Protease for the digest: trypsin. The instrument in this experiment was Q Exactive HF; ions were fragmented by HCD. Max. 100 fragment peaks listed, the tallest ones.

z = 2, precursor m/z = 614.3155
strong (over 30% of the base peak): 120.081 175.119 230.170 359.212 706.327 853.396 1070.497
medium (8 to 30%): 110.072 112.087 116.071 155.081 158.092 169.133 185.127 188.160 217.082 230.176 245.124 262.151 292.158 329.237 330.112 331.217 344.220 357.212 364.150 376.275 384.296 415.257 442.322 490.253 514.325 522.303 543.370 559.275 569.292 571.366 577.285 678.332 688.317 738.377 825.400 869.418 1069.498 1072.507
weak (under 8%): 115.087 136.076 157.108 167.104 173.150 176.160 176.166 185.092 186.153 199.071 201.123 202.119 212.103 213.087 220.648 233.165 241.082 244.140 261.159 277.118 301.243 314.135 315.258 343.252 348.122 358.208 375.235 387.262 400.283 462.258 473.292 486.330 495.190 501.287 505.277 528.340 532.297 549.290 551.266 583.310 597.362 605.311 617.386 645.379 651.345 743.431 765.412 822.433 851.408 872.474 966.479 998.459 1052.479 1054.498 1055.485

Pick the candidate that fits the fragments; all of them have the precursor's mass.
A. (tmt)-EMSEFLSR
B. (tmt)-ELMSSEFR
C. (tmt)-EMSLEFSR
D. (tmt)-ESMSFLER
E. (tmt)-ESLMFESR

(tmt)-EMSEFLSR, option A. In terms of matched b and y ions, the counts are 13 for A, 3 for B, 9 for C, 5 for D and 5 for E.

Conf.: 99%
What each peak is: imm R-NH3 (112.087), imm F (120.081), y1-H2O (157.108), y1-NH3 (158.092), y1 (175.119), int. SE-H2O (199.071), int. LS (201.123), int. SE (217.082), tag ion (230.170), int. FL-CO (233.165), y2-H2O (244.140), y2-NH3 (245.124), int. FL (261.159), y2 (262.151), int. EF (277.118), int. MSE-H2O (330.112), a1 (331.217), int. MSE (348.122), y3-NH3 (358.208), b1 (359.212), int. SEF (364.150), y3 (375.235), a2 (462.258), b2 (490.253), int. MSEF (495.190), y4-NH3 (505.277), y4 (522.303), a3 (549.290), b3-H2O (559.275), b3 (577.285), p-H2O 2+ (605.311), y5 (651.345), a4 (678.332), b4-H2O (688.317), b4 (706.327), y6 (738.377), a5 (825.400), y7-H2O (851.408), b5 (853.396), y7 (869.418), b6 (966.479)